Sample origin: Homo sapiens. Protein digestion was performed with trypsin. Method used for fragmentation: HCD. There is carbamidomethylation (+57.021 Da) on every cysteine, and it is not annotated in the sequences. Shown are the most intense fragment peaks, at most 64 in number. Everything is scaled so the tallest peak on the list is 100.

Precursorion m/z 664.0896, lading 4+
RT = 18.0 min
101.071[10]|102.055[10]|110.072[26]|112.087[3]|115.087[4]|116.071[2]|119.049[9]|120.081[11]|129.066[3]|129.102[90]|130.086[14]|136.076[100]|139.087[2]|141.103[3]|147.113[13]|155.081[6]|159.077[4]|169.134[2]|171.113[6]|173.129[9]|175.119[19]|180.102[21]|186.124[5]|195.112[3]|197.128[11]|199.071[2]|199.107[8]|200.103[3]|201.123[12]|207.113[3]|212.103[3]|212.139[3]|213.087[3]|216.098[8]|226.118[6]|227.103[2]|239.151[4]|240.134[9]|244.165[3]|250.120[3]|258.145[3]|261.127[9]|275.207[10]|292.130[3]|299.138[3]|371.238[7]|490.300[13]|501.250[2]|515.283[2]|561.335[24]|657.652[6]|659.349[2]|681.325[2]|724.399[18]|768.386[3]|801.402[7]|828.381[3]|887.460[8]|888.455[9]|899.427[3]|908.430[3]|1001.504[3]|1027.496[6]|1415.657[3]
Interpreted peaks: 147.113 [y(1)+]; 275.207 [y(2)+]; 490.300 [y(4)+]; 561.335 [y(5)+]; 724.399 [y(6)+]; 887.460 [y(7)+]; 1001.504 [y(8)+]; 501.250 [y(8)++]; 261.127 [b(2)+]; 195.112 [b(3)++]; 659.349 [b(6)+]; 129.102 [y(1)-H2O+]; 130.086 [y(1)-NH3+]; 197.128 [b(2)-CH4SO+]; 101.071 [Imm-Q]; 136.076 [Imm-Y]
Proposed sequence: IM[Oxidation]KAQAYQTGKDISTNYYASQKK
Posterior probability: 0.90
Mods: oxidation on M2; Elemental formula: C116H185N31O38S; Protein: Endoplasmin (HSP90B1, P14625); Residues: 661-683; Observed mass: 2652.329 Da